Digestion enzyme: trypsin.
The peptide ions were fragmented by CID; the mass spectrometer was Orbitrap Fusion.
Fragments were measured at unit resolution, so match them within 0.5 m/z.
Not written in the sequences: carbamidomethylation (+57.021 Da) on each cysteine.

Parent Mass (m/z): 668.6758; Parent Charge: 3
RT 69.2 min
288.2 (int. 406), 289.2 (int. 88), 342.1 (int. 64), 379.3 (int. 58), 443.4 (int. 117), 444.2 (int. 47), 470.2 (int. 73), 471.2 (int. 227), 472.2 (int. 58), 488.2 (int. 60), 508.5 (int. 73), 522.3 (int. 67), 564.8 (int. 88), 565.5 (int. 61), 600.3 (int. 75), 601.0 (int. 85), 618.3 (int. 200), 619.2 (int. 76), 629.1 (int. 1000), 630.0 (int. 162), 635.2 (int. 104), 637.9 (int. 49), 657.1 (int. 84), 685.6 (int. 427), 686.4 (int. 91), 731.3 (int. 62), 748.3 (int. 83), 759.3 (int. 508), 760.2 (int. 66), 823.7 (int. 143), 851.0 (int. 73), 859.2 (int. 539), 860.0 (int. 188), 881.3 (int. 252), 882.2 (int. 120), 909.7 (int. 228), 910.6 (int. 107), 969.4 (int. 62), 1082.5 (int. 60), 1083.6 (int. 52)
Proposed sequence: WGDEFLGALEEPRTDIR
P(correct): 0.99
Alternatives: nothing close
Error: +15.3 ppm | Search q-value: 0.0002 | Observed mass: 2003.006 Da | Stretches of unproven order: P12-D15, I16-R17
Explained peaks:
y11²⁺ 629.1
b15²⁺ 859.2
y13²⁺ 759.3
y12²⁺ 685.6
y2 288.2
y15²⁺ 881.3
y16²⁺ 909.7
y14²⁺ 823.7
b5 635.2
y9²⁺ 564.8
b6 748.3
y10²⁺ 600.3
b4-H2O 470.2
y8²⁺ 508.5
b4 488.2
y6²⁺ 379.3